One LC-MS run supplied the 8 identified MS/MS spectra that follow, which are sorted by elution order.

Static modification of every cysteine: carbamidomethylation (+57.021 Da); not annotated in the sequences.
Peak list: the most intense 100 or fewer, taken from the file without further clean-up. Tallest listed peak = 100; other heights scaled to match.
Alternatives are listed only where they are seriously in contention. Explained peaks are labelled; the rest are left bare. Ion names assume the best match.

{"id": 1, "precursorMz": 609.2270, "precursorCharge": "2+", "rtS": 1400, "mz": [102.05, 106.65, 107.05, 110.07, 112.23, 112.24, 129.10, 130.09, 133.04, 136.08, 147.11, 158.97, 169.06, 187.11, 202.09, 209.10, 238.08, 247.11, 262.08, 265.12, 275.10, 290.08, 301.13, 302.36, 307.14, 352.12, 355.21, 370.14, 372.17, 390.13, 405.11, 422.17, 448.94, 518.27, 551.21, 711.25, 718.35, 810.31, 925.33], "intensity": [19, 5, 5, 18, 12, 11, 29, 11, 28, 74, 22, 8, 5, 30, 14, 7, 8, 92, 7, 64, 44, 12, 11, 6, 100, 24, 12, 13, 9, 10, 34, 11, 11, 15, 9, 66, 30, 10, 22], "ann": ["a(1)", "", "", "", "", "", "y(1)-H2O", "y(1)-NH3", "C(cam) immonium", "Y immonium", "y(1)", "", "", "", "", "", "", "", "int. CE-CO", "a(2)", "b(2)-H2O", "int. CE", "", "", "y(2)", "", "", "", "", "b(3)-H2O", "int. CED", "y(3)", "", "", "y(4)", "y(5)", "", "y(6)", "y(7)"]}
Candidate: EYDVCEDCK, confident, 99%

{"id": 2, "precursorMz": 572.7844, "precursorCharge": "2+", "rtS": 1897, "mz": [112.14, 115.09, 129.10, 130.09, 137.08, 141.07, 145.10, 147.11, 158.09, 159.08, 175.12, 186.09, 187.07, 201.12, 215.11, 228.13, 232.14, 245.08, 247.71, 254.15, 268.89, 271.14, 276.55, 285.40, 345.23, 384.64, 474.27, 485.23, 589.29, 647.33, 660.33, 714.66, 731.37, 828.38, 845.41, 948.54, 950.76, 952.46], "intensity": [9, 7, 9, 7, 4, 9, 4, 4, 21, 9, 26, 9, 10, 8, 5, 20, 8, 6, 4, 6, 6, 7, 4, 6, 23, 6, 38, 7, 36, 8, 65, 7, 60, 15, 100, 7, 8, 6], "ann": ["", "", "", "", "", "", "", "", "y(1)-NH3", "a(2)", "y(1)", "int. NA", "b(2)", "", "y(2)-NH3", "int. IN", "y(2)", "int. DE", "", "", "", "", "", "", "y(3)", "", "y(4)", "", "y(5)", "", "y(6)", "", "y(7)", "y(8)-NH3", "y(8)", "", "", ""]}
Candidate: ADINAADEIGR, confident, 99%

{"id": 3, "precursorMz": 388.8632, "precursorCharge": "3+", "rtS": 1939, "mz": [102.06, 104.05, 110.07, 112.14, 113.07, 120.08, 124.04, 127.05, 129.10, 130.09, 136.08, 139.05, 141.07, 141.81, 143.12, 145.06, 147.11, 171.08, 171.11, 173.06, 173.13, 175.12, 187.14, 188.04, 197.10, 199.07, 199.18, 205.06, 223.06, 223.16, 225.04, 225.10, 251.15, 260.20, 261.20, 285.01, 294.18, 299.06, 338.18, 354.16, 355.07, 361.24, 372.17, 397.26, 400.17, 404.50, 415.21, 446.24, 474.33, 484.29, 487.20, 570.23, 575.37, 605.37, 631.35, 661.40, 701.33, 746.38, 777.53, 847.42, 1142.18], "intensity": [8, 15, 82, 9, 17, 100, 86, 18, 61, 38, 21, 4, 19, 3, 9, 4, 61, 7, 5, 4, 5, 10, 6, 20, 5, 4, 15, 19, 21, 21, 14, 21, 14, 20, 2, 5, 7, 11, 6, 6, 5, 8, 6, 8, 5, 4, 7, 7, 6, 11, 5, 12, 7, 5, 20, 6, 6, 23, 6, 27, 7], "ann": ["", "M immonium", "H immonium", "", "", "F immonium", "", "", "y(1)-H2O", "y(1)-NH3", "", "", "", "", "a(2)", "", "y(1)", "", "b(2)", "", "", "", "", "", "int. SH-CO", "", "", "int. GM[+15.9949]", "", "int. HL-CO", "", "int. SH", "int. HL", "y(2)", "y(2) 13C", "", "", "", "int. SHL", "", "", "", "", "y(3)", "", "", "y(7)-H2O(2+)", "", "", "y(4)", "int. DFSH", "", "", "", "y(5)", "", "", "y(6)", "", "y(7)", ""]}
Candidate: LGM[+15.9949]TDFSHLK, confident, 99%

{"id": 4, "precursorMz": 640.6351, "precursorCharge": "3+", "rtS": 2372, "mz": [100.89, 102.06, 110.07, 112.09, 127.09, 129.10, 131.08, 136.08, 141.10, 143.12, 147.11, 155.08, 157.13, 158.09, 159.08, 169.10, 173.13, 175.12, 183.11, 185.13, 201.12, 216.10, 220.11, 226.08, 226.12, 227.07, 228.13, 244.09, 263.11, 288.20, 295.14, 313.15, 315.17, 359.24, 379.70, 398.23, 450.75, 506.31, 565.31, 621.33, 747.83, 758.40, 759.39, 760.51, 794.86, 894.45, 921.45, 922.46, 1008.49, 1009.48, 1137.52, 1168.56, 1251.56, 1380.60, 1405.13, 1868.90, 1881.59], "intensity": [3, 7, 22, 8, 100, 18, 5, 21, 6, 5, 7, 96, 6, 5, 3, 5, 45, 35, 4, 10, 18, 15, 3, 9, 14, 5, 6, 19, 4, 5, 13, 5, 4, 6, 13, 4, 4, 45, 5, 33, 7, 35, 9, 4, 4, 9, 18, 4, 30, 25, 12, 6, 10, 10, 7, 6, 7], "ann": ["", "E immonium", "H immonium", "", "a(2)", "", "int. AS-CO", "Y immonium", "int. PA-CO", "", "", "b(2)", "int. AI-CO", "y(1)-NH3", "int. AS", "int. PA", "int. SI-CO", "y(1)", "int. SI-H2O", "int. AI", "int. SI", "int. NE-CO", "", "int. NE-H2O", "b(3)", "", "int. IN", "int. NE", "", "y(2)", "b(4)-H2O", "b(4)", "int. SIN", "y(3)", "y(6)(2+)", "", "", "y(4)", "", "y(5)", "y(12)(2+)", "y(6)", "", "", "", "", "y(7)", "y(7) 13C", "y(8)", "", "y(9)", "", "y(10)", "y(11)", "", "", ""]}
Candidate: GPASINENESYHDFAIR, confident, 99%

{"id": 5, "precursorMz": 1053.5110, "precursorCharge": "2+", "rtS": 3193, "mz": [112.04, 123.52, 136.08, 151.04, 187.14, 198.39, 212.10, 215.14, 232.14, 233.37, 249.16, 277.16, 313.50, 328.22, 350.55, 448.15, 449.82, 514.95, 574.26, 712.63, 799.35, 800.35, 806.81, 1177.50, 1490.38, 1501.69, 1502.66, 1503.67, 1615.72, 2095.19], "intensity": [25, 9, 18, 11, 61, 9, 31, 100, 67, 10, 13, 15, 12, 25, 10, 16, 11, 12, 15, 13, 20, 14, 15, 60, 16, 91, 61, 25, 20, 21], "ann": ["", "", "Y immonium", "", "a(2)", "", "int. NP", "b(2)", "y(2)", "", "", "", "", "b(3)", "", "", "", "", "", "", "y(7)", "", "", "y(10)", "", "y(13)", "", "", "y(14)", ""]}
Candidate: TLLYNPNITNYTTSYDGR, fairly confident, 90%

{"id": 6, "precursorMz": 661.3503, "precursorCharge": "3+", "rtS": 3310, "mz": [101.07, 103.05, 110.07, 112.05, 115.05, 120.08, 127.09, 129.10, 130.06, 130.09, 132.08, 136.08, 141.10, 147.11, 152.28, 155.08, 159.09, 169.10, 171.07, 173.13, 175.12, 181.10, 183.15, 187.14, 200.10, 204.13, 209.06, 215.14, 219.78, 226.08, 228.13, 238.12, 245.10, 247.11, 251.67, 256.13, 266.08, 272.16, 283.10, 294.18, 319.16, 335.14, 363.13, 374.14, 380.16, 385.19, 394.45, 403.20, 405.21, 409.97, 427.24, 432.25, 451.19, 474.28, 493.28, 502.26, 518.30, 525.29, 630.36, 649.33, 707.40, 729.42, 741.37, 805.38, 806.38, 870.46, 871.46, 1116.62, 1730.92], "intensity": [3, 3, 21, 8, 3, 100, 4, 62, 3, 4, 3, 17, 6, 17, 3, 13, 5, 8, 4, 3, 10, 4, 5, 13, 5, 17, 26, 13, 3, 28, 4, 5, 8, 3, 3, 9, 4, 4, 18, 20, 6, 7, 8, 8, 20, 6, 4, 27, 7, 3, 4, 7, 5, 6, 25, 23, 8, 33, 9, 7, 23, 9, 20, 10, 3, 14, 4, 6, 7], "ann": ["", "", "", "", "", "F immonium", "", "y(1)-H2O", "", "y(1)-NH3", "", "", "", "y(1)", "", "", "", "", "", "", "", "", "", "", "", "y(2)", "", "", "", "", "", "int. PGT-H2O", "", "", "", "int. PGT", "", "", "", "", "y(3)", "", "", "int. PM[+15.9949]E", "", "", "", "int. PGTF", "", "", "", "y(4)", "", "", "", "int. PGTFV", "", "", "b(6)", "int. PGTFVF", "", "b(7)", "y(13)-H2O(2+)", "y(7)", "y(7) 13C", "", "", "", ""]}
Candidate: KVPGTFVFLSTPM[+15.9949]EIDGK, fairly confident, 90%

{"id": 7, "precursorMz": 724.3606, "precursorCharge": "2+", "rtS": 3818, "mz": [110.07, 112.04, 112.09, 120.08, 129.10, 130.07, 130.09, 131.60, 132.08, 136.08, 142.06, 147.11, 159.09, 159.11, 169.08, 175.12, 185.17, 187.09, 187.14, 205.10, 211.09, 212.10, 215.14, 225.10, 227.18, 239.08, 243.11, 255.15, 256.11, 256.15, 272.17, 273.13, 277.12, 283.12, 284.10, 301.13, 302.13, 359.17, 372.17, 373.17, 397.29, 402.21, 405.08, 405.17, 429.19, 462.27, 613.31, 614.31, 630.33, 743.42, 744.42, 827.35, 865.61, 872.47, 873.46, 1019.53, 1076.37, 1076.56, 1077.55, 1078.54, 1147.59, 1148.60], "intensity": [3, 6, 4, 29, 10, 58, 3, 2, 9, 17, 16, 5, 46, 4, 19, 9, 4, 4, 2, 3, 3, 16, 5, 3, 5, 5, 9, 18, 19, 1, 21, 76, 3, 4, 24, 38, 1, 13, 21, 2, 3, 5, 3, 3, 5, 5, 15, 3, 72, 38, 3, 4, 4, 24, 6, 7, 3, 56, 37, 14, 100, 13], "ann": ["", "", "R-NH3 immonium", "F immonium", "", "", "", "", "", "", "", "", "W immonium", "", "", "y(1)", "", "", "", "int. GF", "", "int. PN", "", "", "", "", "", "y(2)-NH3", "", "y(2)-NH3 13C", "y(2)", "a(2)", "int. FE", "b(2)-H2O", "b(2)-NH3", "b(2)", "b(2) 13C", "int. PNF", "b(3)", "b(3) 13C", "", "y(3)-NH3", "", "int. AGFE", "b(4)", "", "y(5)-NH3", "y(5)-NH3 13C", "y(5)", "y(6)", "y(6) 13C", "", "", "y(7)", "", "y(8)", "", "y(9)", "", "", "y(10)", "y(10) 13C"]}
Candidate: NWAGFEIPNFPR, confident, 99%

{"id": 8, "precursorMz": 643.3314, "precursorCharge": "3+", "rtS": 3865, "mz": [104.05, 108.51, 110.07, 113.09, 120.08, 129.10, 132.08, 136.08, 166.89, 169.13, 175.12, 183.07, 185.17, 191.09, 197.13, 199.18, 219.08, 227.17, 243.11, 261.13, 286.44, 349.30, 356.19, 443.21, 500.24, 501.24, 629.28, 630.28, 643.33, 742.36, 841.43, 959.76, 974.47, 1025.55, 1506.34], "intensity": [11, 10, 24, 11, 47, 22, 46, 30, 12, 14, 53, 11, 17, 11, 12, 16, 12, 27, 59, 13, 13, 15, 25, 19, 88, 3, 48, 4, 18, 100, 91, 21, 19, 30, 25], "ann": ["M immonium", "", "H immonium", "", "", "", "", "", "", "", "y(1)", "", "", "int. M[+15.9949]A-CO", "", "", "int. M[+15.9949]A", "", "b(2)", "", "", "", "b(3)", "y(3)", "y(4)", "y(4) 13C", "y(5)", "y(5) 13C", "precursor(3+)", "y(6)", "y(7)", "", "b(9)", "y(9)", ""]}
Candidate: NQIM[+15.9949]ADITALVIEGMHR, confident, 99%

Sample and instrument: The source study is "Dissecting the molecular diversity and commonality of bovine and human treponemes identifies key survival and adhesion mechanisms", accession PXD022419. Sample details: organism: Treponema pedis; material: cell pellet. The peptides come from proteins digested with trypsin. Source instrument: Q Exactive.